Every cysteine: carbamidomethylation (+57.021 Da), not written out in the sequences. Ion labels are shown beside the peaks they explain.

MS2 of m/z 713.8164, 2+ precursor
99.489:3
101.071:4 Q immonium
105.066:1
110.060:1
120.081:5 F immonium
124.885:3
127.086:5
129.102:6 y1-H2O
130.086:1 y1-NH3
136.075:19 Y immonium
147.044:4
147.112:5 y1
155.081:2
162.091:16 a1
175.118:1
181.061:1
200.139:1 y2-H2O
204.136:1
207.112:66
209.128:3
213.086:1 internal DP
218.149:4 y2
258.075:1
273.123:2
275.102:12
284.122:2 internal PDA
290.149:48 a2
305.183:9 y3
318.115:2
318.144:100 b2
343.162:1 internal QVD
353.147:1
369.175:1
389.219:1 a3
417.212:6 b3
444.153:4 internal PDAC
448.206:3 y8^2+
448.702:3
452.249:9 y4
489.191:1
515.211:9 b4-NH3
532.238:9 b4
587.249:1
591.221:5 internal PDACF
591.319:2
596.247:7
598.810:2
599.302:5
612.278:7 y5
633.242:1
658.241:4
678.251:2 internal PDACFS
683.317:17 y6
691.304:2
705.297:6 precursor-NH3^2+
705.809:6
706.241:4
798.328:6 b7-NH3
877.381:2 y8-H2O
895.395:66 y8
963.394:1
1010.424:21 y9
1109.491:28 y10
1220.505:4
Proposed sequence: (+26)-YQVDPDACFSAK
Estimated probability: 0.85
Theoretical neutral mass: 1425.6235 Da; Error: -3.7 ppm; Intensity explained: 73%; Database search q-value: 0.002; Precursor neutral mass: 1425.618 Da

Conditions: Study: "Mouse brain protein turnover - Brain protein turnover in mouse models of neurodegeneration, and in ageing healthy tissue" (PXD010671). The sample comes from Mus musculus. Experimental condition: medium: heavy lysine (13C6-lysine) diet. Digest: trypsin. The instrument in this experiment was Q Exactive; ions were fragmented by HCD.